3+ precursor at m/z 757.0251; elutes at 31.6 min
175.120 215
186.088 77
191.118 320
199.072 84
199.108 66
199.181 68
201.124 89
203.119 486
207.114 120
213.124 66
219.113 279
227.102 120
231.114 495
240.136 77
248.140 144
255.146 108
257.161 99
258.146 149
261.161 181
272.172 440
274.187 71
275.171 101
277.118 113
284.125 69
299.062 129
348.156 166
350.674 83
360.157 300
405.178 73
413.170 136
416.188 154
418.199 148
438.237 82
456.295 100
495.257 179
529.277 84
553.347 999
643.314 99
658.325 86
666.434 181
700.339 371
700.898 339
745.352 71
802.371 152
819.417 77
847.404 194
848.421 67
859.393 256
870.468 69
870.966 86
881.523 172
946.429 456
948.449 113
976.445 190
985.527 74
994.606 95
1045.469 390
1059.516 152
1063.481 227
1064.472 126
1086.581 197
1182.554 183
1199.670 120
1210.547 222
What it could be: {"RGSDINGFESFLSGGSYGYQK": "99%"}
Mods: none; Chemical formula: C100H145N27O34; Monoisotopic mass: 2268.0447 Da; Precursor mass error: +3.9 ppm; Share of listed intensity explained: 36%; Bonds covered: 16 of 20; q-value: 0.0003; Protein match: Putative TonB-dependent receptor (NITMOv2_0554, A0A0K2G7T3); Residues: 250-270; Protein's organism: Nitrospira moscoviensis
Interpreted peaks: y2-H2O (257.161) | y2-NH3 (258.146) | y2 (275.171) | b7^2 (350.674) | b4 (416.188) | y3 (438.237) | y4 (495.257) | b5 (529.277) | b6 (643.314) | y5 (658.325) | b7 (700.339) | y6 (745.352) | y7 (802.371) | a8 (819.417) | b8 (847.404) | y8 (859.393) | y9 (946.429) | a9 (948.449) | b9 (976.445) | b10-H2O (1045.469) | y10 (1059.516) | b10 (1063.481) | a11 (1182.554) | b11 (1210.547)

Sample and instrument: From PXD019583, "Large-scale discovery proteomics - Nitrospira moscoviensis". Biological source: Nitrospira moscoviensis. Recorded for this sample: strain: M-1; genome: NZ_CP011801.1; material: cells; medium: NOB mineral salts medium with nitrite; setting: membrane bioreactor, steady state; extract: membrane protein fraction (DDM solubilised). For digestion, trypsin was used. The mass spectrometer was Q Exactive.